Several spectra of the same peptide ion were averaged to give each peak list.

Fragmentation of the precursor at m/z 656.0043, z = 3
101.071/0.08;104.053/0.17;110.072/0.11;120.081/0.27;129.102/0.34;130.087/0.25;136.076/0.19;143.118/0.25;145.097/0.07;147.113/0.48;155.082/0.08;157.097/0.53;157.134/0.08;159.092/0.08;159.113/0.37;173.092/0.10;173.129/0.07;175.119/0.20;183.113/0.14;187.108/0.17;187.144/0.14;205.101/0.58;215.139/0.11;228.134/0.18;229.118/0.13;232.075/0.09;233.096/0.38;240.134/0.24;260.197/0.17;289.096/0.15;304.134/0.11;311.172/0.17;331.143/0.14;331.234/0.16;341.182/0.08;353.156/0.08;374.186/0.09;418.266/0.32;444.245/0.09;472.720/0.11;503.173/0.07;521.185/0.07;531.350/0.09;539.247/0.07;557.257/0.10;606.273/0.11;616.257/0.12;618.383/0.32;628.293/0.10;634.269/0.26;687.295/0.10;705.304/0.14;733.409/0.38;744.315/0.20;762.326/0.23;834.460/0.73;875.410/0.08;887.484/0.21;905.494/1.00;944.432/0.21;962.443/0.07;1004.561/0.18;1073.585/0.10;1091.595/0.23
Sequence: TMAC[+57.0215]GIAGLSVATDSLSAIK (99%)
Monoisotopic mass: 1964.9911 Da; Explained intensity: 72%; Backbone bonds with an ion: 17 of 19; Protein match: PFL-like enzyme TdcE (tdcE, P42632); Location: 526-545; Order not shown by the fragments: T1-M2, C4-G5
Fragment assignments: 104.053 -> immonium M | 129.102 -> y1-H2O | 130.087 -> y1-NH3 | 145.097 -> int(AT-CO) | 147.113 -> y1 | 155.082 -> int(AT-H2O) | 159.113 -> int(SV-CO) | 173.092 -> int(AT) | 187.108 -> int(SV) | 205.101 -> a2 | 232.075 -> int(AC[+57.0215]) | 233.096 -> b2 | 260.197 -> y2 | 289.096 -> int(AC[+57.0215]G) | 304.134 -> b3 | 331.143 -> int(C[+57.0215]GI) | 331.234 -> y3 | 418.266 -> y4 | 444.245 -> y9-H2O++ | 503.173 -> b5-H2O | 521.185 -> b5 | 531.350 -> y5 | 606.273 -> a6 | 616.257 -> b6-H2O | 618.383 -> y6 | 634.269 -> b6 | 687.295 -> b7-H2O | 705.304 -> b7 | 733.409 -> y7 | 744.315 -> b8-H2O | 762.326 -> b8 | 834.460 -> y8 | 875.410 -> b9 | 887.484 -> y9-H2O | 905.494 -> y9 | 944.432 -> b10-H2O | 962.443 -> b10 | 1004.561 -> y10 | 1073.585 -> y11-H2O | 1091.595 -> y11

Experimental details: The analysed material came from Escherichia coli. The peptide ions were fragmented by HCD.